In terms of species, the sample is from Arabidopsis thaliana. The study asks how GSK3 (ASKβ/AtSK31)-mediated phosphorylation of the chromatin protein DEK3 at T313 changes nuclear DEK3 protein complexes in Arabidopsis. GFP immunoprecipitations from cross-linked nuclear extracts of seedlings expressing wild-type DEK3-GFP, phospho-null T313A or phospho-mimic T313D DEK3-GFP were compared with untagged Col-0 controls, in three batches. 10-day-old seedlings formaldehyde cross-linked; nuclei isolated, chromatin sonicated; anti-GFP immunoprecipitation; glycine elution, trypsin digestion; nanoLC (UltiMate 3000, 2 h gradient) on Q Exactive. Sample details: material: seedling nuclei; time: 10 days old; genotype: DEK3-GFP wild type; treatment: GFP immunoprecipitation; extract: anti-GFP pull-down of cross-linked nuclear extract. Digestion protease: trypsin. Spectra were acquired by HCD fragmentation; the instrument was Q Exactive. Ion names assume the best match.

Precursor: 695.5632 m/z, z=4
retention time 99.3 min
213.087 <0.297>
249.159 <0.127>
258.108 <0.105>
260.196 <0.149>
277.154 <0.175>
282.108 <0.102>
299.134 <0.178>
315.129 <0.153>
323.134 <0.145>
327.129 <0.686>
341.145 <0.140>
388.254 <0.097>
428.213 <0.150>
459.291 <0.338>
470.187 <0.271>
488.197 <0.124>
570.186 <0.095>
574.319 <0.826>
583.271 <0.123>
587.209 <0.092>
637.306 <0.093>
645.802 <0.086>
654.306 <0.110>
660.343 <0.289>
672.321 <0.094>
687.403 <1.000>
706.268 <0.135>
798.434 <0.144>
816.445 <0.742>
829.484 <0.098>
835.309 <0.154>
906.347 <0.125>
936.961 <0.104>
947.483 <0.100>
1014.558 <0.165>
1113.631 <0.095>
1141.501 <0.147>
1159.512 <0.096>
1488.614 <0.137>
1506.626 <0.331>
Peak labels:
260.196 → y2
388.254 → y3
459.291 → y4
574.319 → y5
687.403 → y6
816.445 → y7
947.483 → y8
637.306 → y11(2+)
488.197 → b4
672.321 → b6
1159.512 → b10
1506.626 → b13
798.434 → y7-18
213.087 → b2-18
341.145 → b3-18
470.187 → b4-18
583.271 → b5-18
654.306 → b6-18
1141.501 → b10-18
1488.614 → b13-18
258.108 → internal-QE
315.129 → internal-DAQ
327.129 → internal-PDN
428.213 → internal-IDAQ
587.209 → internal-PDNME
Interpretation: ETQELAKDEDM[Oxidation]AEPDNMEIDAQIK
Assignment confidence: fairly confident, 90%
Modified residues: oxidation on M11
Calculated monoisotopic mass: 2778.2212 Da
Matched intensity: 76%
Bond coverage: 11 of 23
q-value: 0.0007
Neutral mass: 2778.224 Da